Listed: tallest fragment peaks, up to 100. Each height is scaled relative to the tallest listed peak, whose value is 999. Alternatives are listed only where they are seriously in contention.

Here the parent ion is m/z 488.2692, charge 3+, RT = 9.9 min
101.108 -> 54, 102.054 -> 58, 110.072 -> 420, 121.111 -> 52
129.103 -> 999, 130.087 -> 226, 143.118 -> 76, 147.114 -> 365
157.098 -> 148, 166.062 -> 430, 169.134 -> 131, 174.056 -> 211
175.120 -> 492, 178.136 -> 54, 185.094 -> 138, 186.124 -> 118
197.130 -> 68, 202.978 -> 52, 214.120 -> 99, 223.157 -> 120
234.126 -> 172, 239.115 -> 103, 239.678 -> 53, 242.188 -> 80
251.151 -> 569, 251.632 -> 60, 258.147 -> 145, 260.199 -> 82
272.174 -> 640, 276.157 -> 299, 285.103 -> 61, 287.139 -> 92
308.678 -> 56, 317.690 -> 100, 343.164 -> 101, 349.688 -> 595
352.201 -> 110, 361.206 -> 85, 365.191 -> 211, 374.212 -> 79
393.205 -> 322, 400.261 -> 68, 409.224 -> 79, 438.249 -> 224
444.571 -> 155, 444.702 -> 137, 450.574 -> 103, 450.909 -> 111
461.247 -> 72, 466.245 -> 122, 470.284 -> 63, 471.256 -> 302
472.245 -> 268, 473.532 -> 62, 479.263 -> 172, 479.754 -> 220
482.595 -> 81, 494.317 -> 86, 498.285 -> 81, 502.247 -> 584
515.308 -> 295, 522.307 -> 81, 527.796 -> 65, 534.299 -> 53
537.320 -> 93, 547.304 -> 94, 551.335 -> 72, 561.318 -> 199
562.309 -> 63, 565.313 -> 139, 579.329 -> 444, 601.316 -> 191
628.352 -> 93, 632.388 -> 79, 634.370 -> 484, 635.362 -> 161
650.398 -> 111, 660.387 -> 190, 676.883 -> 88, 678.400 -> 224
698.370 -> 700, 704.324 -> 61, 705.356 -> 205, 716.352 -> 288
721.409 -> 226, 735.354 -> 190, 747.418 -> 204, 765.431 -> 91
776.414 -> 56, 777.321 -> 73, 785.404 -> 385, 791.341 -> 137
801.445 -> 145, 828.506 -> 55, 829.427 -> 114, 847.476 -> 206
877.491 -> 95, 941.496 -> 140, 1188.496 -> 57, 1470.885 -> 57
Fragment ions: {"147.114": "y1 +K", "365.191": "y3 +M(ox)A", "502.247": "y4 +H", "601.316": "y5 +V", "698.370": "y6 +P", "349.688": "y6++", "785.404": "y7 +S", "393.205": "y7++", "941.496": "y9 +GV", "471.256": "y9++", "527.796": "y10++ +I", "450.574": "y13+++ +HTG", "251.151": "b2 +IH", "352.201": "b3 +T", "409.224": "b4 +G", "522.307": "b5 +I", "579.329": "b6 +G", "678.400": "b7 +V", "765.431": "b8 +S", "129.103": "y1-H2O", "130.087": "y1-NH3", "438.249": "y4-CH4SO", "537.320": "y5-CH4SO", "634.370": "y6-CH4SO", "317.690": "y6-CH4SO++", "721.409": "y7-CH4SO", "361.206": "y7-CH4SO++", "877.491": "y9-CH4SO", "547.304": "y11-H2O++", "561.318": "b6-H2O", "660.387": "b7-H2O", "747.418": "b8-H2O", "374.212": "b8-H2O++", "223.157": "a2", "551.335": "a6", "482.595": "p-NH3+++", "101.108": "imm. K", "110.072": "imm. H", "450.909": "y13+++ 13C"}
Candidates, best first:
* IHTGIGVSPVHM(ox)AK - 99%
Modifications: oxidation on M12; Error: +6.5 ppm; Bonds covered: 12 of 13; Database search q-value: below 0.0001; Protein: 2-isopropylmalate synthase (leuA, A0A8S0XXB5); Position in protein: 95-108; Species: Acididesulfobacillus acetoxydans; Measured neutral mass: 1461.786 Da; Residues the ladder does not order: M12-A13

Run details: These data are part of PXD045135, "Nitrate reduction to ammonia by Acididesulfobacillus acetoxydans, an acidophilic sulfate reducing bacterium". The sample was taken from Acididesulfobacillus acetoxydans. Conditions of this sample: strain: DSM 29876; material: cells; medium: anoxic basal medium with glycerol and yeast extract; time: mid-exponential phase; treatment: sulfate as electron acceptor (20 mM sulfate). The digesting enzyme was trypsin. Instrument = Orbitrap Exploris 480; fragmentation = HCD.